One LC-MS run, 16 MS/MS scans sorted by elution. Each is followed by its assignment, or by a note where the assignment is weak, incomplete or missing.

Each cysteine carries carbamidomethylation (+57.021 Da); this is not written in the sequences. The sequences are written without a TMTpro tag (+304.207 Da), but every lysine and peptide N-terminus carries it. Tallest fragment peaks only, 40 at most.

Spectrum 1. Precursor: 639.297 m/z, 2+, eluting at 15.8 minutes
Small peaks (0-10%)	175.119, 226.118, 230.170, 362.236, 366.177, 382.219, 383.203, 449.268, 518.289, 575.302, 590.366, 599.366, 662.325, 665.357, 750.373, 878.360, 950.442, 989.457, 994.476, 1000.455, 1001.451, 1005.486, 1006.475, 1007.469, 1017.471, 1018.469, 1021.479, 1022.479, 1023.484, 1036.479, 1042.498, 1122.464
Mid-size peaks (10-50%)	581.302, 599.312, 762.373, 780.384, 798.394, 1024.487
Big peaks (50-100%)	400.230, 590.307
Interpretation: GSS(ph)FDPQR (0.98)
Monoisotopic mass: 1276.5774 Da
Intensity explained: 66%
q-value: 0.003
Species: Homo sapiens
Observed mass: 1276.579 Da
Annotated peaks: y1 at 175.119, y3 at 400.230, y5 at 662.325, b1 at 362.236, b2 at 449.268, b5 at 878.360, y3-H2O at 382.219, y3-NH3 at 383.203, y6-H3PO4^2 at 366.177, b3-H3PO4 at 518.289, b4-H3PO4 at 665.357, b5-H3PO4 at 780.384, b7-H3PO4 at 1005.486, p-H3PO4^2 at 590.307, int PQ at 226.118

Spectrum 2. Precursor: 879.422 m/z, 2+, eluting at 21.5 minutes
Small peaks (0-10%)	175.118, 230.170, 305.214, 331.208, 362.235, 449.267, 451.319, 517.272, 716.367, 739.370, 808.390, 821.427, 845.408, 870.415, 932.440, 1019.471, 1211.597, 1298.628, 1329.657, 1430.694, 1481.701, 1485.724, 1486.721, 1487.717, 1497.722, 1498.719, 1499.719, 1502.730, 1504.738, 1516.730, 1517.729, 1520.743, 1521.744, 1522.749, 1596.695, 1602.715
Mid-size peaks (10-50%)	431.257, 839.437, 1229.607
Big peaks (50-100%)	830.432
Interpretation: GS(ph)PLSSEGAAGEGVR (0.99)
Monoisotopic mass: 1756.8317 Da
Intensity explained: 63%
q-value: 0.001
Species: Homo sapiens
Observed mass: 1756.829 Da
Annotated peaks: y1 at 175.118, y3 at 331.208, y5 at 517.272, y8 at 716.367, y9 at 845.408, y10 at 932.440, y11 at 1019.471, y13 at 1229.607, b1 at 362.235, b4 at 739.370, y13-H2O at 1211.597, y14-H3PO4 at 1298.628, b2-H3PO4 at 431.257, b5-H2O at 808.390, b12-H3PO4 at 1329.657, p-H3PO4^2 at 830.432, p-H2O^2 at 870.415, tag ion at 305.214

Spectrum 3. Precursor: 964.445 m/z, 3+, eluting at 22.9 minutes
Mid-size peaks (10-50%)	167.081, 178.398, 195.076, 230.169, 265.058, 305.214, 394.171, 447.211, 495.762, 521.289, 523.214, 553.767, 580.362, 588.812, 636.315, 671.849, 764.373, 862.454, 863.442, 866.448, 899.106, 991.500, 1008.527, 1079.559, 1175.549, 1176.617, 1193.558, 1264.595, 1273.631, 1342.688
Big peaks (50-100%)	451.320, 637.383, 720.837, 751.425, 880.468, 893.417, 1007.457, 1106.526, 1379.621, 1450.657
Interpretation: TDDQENVSADAPS(ph)PAQENGEK selected as M+1 (0.99)
Monoisotopic mass: 2889.3163 Da
Intensity explained: 80%
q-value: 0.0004
Species: Homo sapiens
Observed mass: 2890.313 Da (M+1 peak)
Annotated peaks: y1 at 451.320, y2 at 580.362, y3 at 637.383, y4 at 751.425, y5 at 880.468, y6 at 1008.527, y7 at 1079.559, y8 at 1176.617, y8^2 at 588.812, y10^2 at 720.837, b2 at 521.289, b3 at 636.315, b4 at 764.373, b5 at 893.417, b6 at 1007.457, b7 at 1106.526, b8 at 1193.558, b9 at 1264.595, b10 at 1379.621, b11 at 1450.657, y5-H2O at 862.454, y5-NH3 at 863.442, y6-NH3 at 991.500, y6-H2O^2 at 495.762, y10-H3PO4 at 1342.688, y10-H3PO4^2 at 671.849, b8-H2O at 1175.549, int PS(ph) at 265.058, tag ion at 305.214

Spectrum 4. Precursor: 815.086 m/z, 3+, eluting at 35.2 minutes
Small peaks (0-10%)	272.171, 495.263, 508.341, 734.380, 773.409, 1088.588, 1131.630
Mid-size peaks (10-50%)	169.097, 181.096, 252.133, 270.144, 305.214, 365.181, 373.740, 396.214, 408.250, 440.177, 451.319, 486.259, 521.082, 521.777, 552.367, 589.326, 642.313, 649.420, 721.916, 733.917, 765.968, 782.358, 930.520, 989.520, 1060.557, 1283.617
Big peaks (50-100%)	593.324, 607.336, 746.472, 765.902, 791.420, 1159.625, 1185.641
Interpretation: SSQPSPTAVPASDS(ph)PPTK selected as M+1 (0.95)
Monoisotopic mass: 2441.2336 Da
Intensity explained: 75%
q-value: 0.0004
Species: Homo sapiens
Observed mass: 2442.236 Da (M+1 peak)
Annotated peaks: y1 at 451.319, y2 at 552.367, y3 at 649.420, y4 at 746.472, y4^2 at 373.740, y9 at 1283.617, y9^2 at 642.313, b3 at 607.336, b5 at 791.420, b7 at 989.520, b8 at 1060.557, b9 at 1159.625, y5-H3PO4^2 at 408.250, y6-H3PO4 at 930.520, y8-H3PO4 at 1088.588, y9-H3PO4 at 1185.641, y9-H3PO4^2 at 593.324, b3-H2O at 589.326, b5-H2O at 773.409, a9 at 1131.630, int PA at 169.097, int PTA-H2O at 252.133, int PTA at 270.144, tag ion at 305.214

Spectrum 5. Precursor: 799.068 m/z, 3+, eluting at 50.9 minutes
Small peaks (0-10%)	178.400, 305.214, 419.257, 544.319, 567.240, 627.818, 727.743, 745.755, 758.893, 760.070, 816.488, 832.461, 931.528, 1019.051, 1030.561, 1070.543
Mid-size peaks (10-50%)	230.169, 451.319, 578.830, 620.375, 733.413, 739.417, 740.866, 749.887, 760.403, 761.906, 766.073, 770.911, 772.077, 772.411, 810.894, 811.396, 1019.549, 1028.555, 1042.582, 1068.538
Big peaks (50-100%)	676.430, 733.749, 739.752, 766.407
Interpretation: NWGAVVRS(ph)PEGT(ph)PQK selected as M+1 (0.99)
Monoisotopic mass: 2393.1791 Da
Intensity explained: 48%
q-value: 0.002
Species: Homo sapiens
Observed mass: 2394.182 Da (M+1 peak)
Annotated peaks: y1 at 451.319, y3 at 676.430, b1 at 419.257, b5 at 832.461, b6 at 931.528, b7^2 at 544.319, b8^2 at 627.818, b10^2 at 740.866, y5-H3PO4 at 816.488, y7-H3PO4 at 1042.582, b8-H3PO4^2 at 578.830, b12-H3PO4^2 at 810.894, p-H3PO4^3 at 766.073, tag ion at 305.214, p-H3PO4^3+i at 766.407, b12-H3PO4^2+i at 811.396

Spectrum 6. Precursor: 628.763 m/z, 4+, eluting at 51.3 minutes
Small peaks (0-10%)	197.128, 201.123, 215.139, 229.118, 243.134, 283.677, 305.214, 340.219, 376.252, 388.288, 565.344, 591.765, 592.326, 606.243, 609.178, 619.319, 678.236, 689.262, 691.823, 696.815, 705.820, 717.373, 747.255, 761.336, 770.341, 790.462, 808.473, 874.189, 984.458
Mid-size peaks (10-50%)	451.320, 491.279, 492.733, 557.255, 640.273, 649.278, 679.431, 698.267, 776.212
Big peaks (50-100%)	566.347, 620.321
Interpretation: ADEPS(ph)S(ph)EES(ph)DLEIDK (0.95)
Monoisotopic mass: 2511.0241 Da
Intensity explained: 59%
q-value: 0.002
Observed mass: 2511.023 Da
Annotated peaks: y1 at 451.320, y2 at 566.347, y2^2 at 283.677, y3 at 679.431, y3^2 at 340.219, y4 at 808.473, b1 at 376.252, b2 at 491.279, b3 at 620.321, b4 at 717.373, y4-H2O at 790.462, a3 at 592.326, int DL-CO at 201.123, int LE-CO at 215.139, int DL at 229.118, int LE at 243.134, tag ion at 305.214

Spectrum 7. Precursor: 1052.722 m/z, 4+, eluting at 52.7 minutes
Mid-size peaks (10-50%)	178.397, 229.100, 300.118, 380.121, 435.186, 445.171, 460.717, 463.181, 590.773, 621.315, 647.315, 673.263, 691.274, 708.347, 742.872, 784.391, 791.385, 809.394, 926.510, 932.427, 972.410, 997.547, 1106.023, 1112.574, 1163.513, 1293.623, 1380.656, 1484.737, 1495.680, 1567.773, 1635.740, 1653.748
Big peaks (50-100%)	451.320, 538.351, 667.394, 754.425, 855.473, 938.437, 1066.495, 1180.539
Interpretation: SNDSTEQNLSDGTPMPDSYPTT(ph)PSSTDAATSESK selected as M+1 (0.95)
Monoisotopic mass: 4205.8605 Da
Intensity explained: 84%
Species: Homo sapiens
Observed mass: 4206.859 Da (M+1 peak)
Annotated peaks: y1 at 451.320, y2 at 538.351, y3 at 667.394, y4 at 754.425, y5 at 855.473, y6 at 926.510, y7 at 997.547, y8 at 1112.574, y12 at 1484.737, y12^2 at 742.872, y15^2 at 932.427, y19^2 at 1163.513, b3 at 621.315, b4 at 708.347, b5 at 809.394, b6 at 938.437, b7 at 1066.495, b8 at 1180.539, b9 at 1293.623, b10 at 1380.656, b11 at 1495.680, b13 at 1653.748, y13-H3PO4 at 1567.773, y13-H3PO4^2 at 784.391, b5-H2O at 791.385, b13-H2O at 1635.740, int PM at 229.100, int PDS at 300.118, int PTT(ph) at 380.121, int PDSY at 463.181, int PMPDSY at 691.274

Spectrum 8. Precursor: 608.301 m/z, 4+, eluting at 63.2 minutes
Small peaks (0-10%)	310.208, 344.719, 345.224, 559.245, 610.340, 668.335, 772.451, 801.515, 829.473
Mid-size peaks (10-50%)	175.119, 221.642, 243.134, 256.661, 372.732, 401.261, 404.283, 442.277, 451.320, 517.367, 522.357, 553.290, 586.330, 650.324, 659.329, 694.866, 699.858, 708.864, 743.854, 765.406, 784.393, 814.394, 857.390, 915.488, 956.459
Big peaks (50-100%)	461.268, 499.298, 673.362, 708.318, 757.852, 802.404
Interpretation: SS(ph)PPLRT(ph)PDVLESSGPAVR selected as M+1 (0.85); S(ph)SPPLRT(ph)PDVLESSGPAVR selected as M+1 (0.15)
Monoisotopic mass: 2428.1725 Da
Intensity explained: 74%
Species: Homo sapiens
Observed mass: 2429.175 Da (M+1 peak)
Annotated peaks (best match): y1 at 175.119, y3 at 345.224, y4 at 442.277, y4^2 at 221.642, y5 at 499.298, y6 at 586.330, y7 at 673.362, y8 at 802.404, y9 at 915.488, b2 at 559.245, b9^2 at 708.318, b10^2 at 757.852, b11^2 at 814.394, y8-H2O at 784.393, b2-H3PO4 at 461.268, b7-H3PO4^2 at 553.290, b9-H3PO4^2 at 659.329, b10-H3PO4^2 at 708.864, b11-H3PO4^2 at 765.406, int LE at 243.134

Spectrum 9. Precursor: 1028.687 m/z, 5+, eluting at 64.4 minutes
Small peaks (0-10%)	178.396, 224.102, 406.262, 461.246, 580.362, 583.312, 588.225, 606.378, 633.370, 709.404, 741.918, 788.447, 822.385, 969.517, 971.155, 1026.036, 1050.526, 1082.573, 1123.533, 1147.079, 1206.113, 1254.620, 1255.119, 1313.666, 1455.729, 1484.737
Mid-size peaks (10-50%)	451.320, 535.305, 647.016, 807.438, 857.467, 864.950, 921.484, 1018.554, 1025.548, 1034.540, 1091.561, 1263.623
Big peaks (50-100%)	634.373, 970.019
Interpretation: TEVPGS(ph)PAGTEGNCQEATGPSTVDTQNEPLDMKEPDEEK selected as M+2 (0.95)
Monoisotopic mass: 5136.3886 Da
Intensity explained: 88%
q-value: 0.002
Species: Homo sapiens
Observed mass: 5138.399 Da (M+2 peak)
Annotated peaks: y1 at 451.320, y2 at 580.362, y3 at 709.404, y5 at 921.484, y5^2 at 461.246, y6 at 1050.526, y7^2 at 741.918, y8^2 at 807.438, y9^2 at 864.950, y11^2 at 970.019, y11^3 at 647.016, y12^2 at 1034.540, y13^2 at 1091.561, y15^2 at 1206.113, y16^2 at 1263.623, y20^2 at 1455.729, b1 at 406.262, b2 at 535.305, b3 at 634.373, b5 at 788.447, b8 at 1123.533, y12-NH3^2 at 1026.036, y14-NH3^2 at 1147.079, y16-H2O^2 at 1254.620, y16-NH3^2 at 1255.119, b6-H3PO4 at 857.467, b9-H3PO4 at 1082.573, a3 at 606.378, int PLDMKE at 1018.554

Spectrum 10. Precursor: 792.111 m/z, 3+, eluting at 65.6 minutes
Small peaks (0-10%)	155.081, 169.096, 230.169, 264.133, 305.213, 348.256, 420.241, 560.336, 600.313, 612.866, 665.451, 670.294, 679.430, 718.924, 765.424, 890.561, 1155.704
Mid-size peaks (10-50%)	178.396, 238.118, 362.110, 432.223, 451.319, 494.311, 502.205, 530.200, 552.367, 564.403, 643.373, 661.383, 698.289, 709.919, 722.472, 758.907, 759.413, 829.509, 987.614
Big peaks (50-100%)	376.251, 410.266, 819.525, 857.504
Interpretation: APSTPVPPS(ph)PAPAPGLTK selected as M+1 (0.99)
Monoisotopic mass: 2372.3002 Da
Intensity explained: 83%
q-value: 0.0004
Species: Homo sapiens
Observed mass: 2373.311 Da (M+1 peak)
Annotated peaks: y1 at 451.319, y2 at 552.367, y3 at 665.451, y4 at 722.472, y5 at 819.525, y5^2 at 410.266, y6 at 890.561, y7 at 987.614, y7^2 at 494.311, y9 at 1155.704, y12^2 at 758.907, b1 at 376.251, b3 at 560.336, b4 at 661.383, b6 at 857.504, y10-H3PO4^2 at 612.866, y12-H3PO4^2 at 709.919, b4-H2O at 643.373, a1 at 348.256, a6 at 829.509, int PG at 155.081, int PA at 169.096, int PPS(ph) at 362.110, int PPS(ph)PA at 530.200, tag ion at 305.213, y12^2+i at 759.413

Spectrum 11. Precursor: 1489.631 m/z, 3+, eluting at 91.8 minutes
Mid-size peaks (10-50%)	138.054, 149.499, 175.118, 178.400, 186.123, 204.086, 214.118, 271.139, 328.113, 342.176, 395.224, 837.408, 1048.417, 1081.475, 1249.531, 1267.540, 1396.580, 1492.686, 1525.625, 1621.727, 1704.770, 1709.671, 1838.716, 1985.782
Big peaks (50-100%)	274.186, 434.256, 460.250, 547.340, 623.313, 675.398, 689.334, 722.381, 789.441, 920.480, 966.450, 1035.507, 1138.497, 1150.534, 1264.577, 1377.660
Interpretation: EIQNMDDNIDETYGVNVQFES(ph)DEEEGDEDVYGEVR selected as M+1 (0.95)
Monoisotopic mass: 4464.8549 Da
Intensity explained: 90%
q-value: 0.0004
Species: Homo sapiens
Observed mass: 4465.871 Da (M+1 peak)
Annotated peaks: y1 at 175.118, y2 at 274.186, y4 at 460.250, y5 at 623.313, y6 at 722.381, y7 at 837.408, y8 at 966.450, y9 at 1081.475, y10 at 1138.497, y11 at 1267.540, y12 at 1396.580, y13 at 1525.625, b1 at 434.256, b2 at 547.340, b3 at 675.398, b4 at 789.441, b5 at 920.480, b6 at 1035.507, b7 at 1150.534, b8 at 1264.577, b9 at 1377.660, b10 at 1492.686, b11 at 1621.727, y11-H2O at 1249.531, y15-H3PO4 at 1709.671, y16-H3PO4 at 1838.716, y17-H3PO4 at 1985.782, b12-H2O at 1704.770, int VN-CO at 186.123, int VN at 214.118, int GVN at 271.139, int NVQ at 342.176

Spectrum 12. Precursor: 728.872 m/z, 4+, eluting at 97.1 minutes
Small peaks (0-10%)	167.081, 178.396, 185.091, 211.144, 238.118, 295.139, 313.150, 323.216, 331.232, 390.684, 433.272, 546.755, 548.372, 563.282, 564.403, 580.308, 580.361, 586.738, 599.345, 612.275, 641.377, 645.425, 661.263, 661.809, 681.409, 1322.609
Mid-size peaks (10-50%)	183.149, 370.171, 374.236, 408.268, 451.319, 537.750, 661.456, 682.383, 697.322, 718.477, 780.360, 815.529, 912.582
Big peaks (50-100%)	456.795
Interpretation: S(ph)PQT(ph)PSQMVPLPSANPPGPLK selected as M+1 (0.98)
Monoisotopic mass: 2910.4613 Da
Intensity explained: 75%
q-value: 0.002
Species: Homo sapiens
Observed mass: 2911.459 Da (M+1 peak)
Annotated peaks: y1 at 451.319, y2 at 564.403, y3 at 661.456, y3^2 at 331.232, y4 at 718.477, y5 at 815.529, y5^2 at 408.268, y6 at 912.582, y6^2 at 456.795, y10^2 at 641.377, b3 at 697.322, b3-H3PO4 at 599.345, b4-H3PO4 at 780.360, b9-H3PO4 at 1322.609, int PS-H2O at 167.081, int PL-CO at 183.149, int PS at 185.091, int PL at 211.144, int PSQ-H2O at 295.139, int PSQ at 313.150, int PSAN at 370.171, int PLPSAN at 580.308

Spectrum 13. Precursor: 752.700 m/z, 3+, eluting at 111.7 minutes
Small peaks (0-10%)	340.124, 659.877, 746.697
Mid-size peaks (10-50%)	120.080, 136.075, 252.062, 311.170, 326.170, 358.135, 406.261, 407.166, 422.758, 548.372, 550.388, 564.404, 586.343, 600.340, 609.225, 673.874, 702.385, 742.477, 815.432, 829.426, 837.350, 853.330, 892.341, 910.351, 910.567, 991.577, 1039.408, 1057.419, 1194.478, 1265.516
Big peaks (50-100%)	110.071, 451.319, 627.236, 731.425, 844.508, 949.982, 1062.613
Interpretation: TPLDLFAHFGPEPGDHSD (0.99)
Monoisotopic mass: 2255.0820 Da
Intensity explained: 78%
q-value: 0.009
Species: Homo sapiens
Observed mass: 2255.078 Da
Annotated peaks: y3 at 358.135, y6 at 627.236, y8 at 853.330, y9 at 910.351, y10 at 1057.419, y11 at 1194.478, y12 at 1265.516, b1 at 406.261, b4 at 731.425, b5 at 844.508, b6 at 991.577, b7 at 1062.613, b8^2 at 600.340, b9^2 at 673.874, b10^2 at 702.385, b12^2 at 815.432, b15^2 at 949.982, y3-H2O at 340.124, y6-H2O at 609.225, y9-H2O at 892.341, y10-H2O at 1039.408, p-H2O^3 at 746.697, int PLD at 326.170, int PGDH at 407.166, immonium H at 110.071, immonium F at 120.080

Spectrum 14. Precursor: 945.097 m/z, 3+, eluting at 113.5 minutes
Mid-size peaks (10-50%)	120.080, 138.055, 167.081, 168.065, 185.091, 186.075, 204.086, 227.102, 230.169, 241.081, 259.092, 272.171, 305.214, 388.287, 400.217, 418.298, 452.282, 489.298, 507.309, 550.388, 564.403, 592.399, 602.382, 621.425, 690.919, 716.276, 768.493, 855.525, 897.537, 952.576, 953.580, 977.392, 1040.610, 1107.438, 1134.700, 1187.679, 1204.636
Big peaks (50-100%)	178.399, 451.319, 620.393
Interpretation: FDS(ph)NEEDSASVFS(ph)PSFGLK selected as M+2 (0.65); FDS(ph)NEEDS(ph)ASVFSPSFGLK selected as M+2 (0.10); FDS(ph)NEEDSAS(ph)VFSPSFGLK selected as M+2 (0.10)
Species: Homo sapiens
Observed mass: 2832.269 Da (M+2 peak)
Annotated peaks (best match): y1 at 451.319, y2 at 564.403, y3 at 621.425, y4 at 768.493, y5 at 855.525, y6 at 952.576, b1 at 452.282, b5 at 977.392, immonium F at 120.080, tag ion at 305.214, y6+i at 953.580

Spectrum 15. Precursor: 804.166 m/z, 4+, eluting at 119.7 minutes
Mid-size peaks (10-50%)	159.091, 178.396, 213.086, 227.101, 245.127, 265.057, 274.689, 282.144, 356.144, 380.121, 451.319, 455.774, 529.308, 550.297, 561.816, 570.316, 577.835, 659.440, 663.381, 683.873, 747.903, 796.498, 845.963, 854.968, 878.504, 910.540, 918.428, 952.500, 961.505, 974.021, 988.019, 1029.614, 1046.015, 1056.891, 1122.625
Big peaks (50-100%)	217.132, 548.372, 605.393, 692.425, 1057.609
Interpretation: QLLHNFPPDQLTS(ph)SGAPFWSGPK selected as M+1 (0.45); QLLHNFPPDQLTSS(ph)GAPFWSGPK selected as M+1 (0.40); QLLHNFPPDQLT(ph)SSGAPFWSGPK selected as M+1 (0.15)
Species: Homo sapiens
Observed mass: 3212.635 Da (M+1 peak)
Annotated peaks (best match): y1 at 451.319, y2 at 548.372, y2^2 at 274.689, y3 at 605.393, y4 at 692.425, y5 at 878.504, y7 at 1122.625, y7^2 at 561.816, b3 at 659.440, b4 at 796.498, b5 at 910.540, b5^2 at 455.774, b6 at 1057.609, b6^2 at 529.308, b7^2 at 577.835, b9^2 at 683.873, b10^2 at 747.903, b12^2 at 854.968, b16^2 at 1046.015, b12-H2O^2 at 845.963, b15-H3PO4^2 at 961.505, a6 at 1029.614, int PD at 213.086, int FP-CO at 217.132, int FP at 245.127, immonium W at 159.091

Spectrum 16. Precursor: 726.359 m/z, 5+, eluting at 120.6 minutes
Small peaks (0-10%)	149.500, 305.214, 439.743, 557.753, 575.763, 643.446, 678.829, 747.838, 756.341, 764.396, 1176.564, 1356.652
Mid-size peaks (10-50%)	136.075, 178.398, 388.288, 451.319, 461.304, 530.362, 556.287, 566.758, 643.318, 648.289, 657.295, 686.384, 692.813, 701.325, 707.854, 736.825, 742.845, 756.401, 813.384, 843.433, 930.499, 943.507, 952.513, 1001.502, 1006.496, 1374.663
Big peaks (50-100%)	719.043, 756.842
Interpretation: S(ph)RNSFSSYAQLPKPTS(ph)TYSLSSFFR selected as M+1 (0.30); SRNS(ph)FSSYAQLPKPTS(ph)TYSLSSFFR selected as M+1 (0.25); S(ph)RNSFSSYAQLPKPTST(ph)YSLSSFFR selected as M+1 (0.15); SRNS(ph)FSSYAQLPKPTST(ph)YSLSSFFR selected as M+1 (0.15)
Species: Homo sapiens
Observed mass: 3626.759 Da (M+1 peak)
Annotated peaks (best match): y4 at 556.287, y5 at 643.318, y6 at 756.401, y7 at 843.433, y8 at 1006.496, y12^2 at 736.825, y14^2 at 1001.502, b7^2 at 575.763, b8^2 at 657.295, b9^2 at 692.813, b10^2 at 756.842, b11^2 at 813.384, b13^3 at 719.043, y10-H3PO4 at 1176.564, y12-H3PO4 at 1374.663, y14-H3PO4^2 at 952.513, b5-H3PO4^2 at 439.743, b7-H2O^2 at 566.758, b8-H2O^2 at 648.289, b10-H3PO4^2 at 707.854, b10-H2O^2 at 747.838, b11-H3PO4^2 at 764.396, int PK at 530.362, int LPK at 643.446, immonium Y at 136.075, tag ion at 305.214

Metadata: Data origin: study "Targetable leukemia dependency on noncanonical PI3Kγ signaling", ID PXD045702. Species sampled: Homo sapiens. Experimental condition: extract: phosphopeptide enrichment (Fe-NTA). Cleaved with trypsin. Instrument used: Orbitrap Fusion Lumos. Fragmentation used: HCD.